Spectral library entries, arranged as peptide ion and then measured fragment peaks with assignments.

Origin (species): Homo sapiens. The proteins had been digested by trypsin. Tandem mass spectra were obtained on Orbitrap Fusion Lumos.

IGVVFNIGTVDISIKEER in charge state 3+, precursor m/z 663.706
120.081,30%[imm F] 129.102,34% 148.086,20%
148.093,36% 148.102,67% 148.130,68%
148.139,34% 148.148,23% 148.156,18%
148.164,19% 171.113,48%[b2] 173.129,27%[int. TV-CO]
175.119,28%[y1] 200.139,28% 201.123,21%[int. TV]
219.151,19%[int. VF-CO] 225.160,25% 247.144,23%[int. VF]
256.166,31%[int. GVV] 262.120,73%[int. FN] 270.182,100%[b3]
304.162,22%[y2] 361.187,34%[int. VFN] 433.206,20%[y3]
561.299,19%[y4] 623.836,60%[y11++] 650.384,19%
680.378,24%[y12++] 737.398,26%[y13++] 737.900,37%[y13++ isotope]
761.418,75%[y6] 810.933,49%[y14++] 851.964,24%[y15-NH3++]
860.471,22%[y15++] 874.502,41%[y7] 989.527,57%[y8]
1088.587,37%[y9] 1189.640,24%[y10] 1246.669,88%[y11]
1360.759,23%
Probability: 0.99

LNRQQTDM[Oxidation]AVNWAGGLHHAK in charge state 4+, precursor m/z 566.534
110.071,12%[imm H] 129.102,14%[y1-H2O] 130.065,23%
136.076,13% 147.113,11%[y1] 159.092,66%[imm W]
209.104,10%[int. HA] 218.150,16%[y2] 265.164,16%
273.135,17%[int. NW-CO] 275.125,12%[int. HH] 301.130,12%[int. NW]
334.106,9%[int. DM[Oxidation]A] 355.209,33%[y3] 360.202,17%[y7++]
384.236,10%[b3] 395.720,12%[y8++] 428.718,14%[b7++]
492.269,20%[y4] 502.251,13% 512.295,15%[b4]
528.752,11%[b9-H2O++] 537.760,9%[b9++] 545.782,23%[y10++]
573.292,23% 595.317,16%[y11++] 616.403,10%
630.834,11%[y12++] 640.353,16%[b5] 644.320,11%
662.378,14%[y6] 701.389,9% 704.852,10%
719.396,100%[y7] 743.345,11% 790.433,55%[y8]
856.429,15%[b7] 866.450,13% 976.517,16%[y9]
1090.555,22%[y10]
Probability: 0.99